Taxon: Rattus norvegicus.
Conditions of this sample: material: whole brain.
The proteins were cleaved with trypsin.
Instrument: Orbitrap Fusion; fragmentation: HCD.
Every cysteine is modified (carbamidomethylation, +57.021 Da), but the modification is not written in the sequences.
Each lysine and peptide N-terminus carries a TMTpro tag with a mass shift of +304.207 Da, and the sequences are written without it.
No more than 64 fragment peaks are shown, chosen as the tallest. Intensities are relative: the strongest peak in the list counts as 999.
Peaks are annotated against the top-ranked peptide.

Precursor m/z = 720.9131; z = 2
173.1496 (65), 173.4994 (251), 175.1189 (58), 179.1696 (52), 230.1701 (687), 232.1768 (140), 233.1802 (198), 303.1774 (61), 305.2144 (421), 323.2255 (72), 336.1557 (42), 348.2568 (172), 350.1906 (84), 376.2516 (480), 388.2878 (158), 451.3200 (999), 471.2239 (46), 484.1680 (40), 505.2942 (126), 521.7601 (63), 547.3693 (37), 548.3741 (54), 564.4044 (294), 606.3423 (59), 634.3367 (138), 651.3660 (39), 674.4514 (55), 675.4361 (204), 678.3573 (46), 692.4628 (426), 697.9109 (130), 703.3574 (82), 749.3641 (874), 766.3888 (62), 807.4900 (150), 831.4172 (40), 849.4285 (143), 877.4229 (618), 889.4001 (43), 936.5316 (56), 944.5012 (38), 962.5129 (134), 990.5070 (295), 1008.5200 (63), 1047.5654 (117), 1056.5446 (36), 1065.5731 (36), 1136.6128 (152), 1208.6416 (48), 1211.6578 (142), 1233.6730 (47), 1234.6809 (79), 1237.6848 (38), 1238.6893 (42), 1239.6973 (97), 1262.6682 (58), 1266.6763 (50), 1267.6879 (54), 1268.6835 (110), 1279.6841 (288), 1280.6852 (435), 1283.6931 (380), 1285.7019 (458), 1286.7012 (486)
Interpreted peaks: 305.2144 (intact tag), 348.2568 (a1), 376.2516 (b1), 451.3200 (y1), 505.2942 (b2), 564.4044 (y2), 606.3423 (a3), 634.3367 (b3), 674.4514 (y3-H2O), 675.4361 (y3-NH3), 692.4628 (y3), 749.3641 (b4), 807.4900 (y4), 849.4285 (a5), 877.4229 (b5), 936.5316 (y5), 962.5129 (a6), 990.5070 (b6), 1047.5654 (y6-H2O), 1065.5731 (y6)
Call: AEEDQLK
Probability: 70%
Alternative assignments: anything else 30%
Precursor neutral mass: 1439.812 Da